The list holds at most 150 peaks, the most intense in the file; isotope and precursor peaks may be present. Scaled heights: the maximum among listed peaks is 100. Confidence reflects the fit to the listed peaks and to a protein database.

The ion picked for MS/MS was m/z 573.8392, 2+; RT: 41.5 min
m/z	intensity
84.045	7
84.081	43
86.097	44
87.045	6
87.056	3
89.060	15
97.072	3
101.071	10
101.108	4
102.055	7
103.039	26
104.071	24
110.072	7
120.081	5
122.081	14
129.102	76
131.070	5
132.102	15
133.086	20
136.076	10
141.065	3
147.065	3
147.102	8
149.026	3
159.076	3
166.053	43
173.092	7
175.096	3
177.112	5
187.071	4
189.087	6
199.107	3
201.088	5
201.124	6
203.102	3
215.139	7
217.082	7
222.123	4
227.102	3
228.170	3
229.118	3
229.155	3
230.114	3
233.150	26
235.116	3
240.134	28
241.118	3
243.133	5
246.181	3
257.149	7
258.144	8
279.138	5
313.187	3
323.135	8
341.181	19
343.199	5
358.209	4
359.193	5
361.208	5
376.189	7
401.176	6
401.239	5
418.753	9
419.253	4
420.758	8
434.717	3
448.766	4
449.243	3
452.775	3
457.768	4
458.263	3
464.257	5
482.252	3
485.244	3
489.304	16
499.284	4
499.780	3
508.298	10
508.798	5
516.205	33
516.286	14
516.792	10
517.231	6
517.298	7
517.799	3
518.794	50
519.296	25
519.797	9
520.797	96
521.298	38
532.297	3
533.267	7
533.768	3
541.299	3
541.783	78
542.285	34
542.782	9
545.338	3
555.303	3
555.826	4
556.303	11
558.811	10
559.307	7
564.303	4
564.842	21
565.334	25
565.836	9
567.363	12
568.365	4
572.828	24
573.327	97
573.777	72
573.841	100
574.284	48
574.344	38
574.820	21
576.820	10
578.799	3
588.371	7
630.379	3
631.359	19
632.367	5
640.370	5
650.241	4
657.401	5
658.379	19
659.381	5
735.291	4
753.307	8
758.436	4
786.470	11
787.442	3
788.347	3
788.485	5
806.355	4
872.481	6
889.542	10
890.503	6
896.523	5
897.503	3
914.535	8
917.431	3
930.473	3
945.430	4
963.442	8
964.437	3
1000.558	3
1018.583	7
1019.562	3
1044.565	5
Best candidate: KETSLVKQTL - secure
PTMs: none; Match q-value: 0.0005; Protein: Centrosomal protein of 170 kDa (CEP170, Q5SW79); Position in protein: 736-745; Stretches of unproven order: S4-L5
Fragment annotation: 84.045 -> imm. E-H2O, 84.081 -> imm. K-NH3, 86.097 -> imm. L/I, 101.071 -> imm. Q, 101.108 -> a1, 102.055 -> imm. E, 132.102 -> y1, 215.139 -> y2-H2O, 233.150 -> y2, 240.134 -> b2-H2O, 241.118 -> b2-NH3, 258.144 -> b2, 341.181 -> b3-H2O, 343.199 -> y3-H2O, 358.209 -> int(KQT), 359.193 -> b3, 361.208 -> y3, 401.239 -> int(TSLV), 448.766 -> b8-H2O++, 457.768 -> b8++, 489.304 -> y4, 499.284 -> b9-H2O++, 508.298 -> b9++, 508.798 -> b9++ M+1, 541.299 -> b5-H2O, 564.842 -> prec-H2O++, 565.334 -> prec-NH3++, 565.836 -> prec-NH3++ M+1, 573.841 -> prec++, 574.344 -> prec++ M+1, 588.371 -> y5, 630.379 -> a6, 640.370 -> b6-H2O, 658.379 -> b6, 659.381 -> b6 M+1, 786.470 -> b7, 788.485 -> y7, 889.542 -> y8, 896.523 -> b8-H2O, 897.503 -> b8-NH3, 914.535 -> b8, 1000.558 -> y9-H2O, 1018.583 -> y9

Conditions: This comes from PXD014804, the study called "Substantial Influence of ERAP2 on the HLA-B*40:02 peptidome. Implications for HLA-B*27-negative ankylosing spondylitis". This sample is of Homo sapiens origin. Sample details: strain: HMy2.C1R transfected with HLA-B*40:02; material: B lymphoblastoid cells; extract: HLA class I-bound peptides (W6/32 immunoaffinity, acid elution). There was no protease digestion in this experiment. Fragmentation was carried out by HCD, with Q Exactive as the instrument.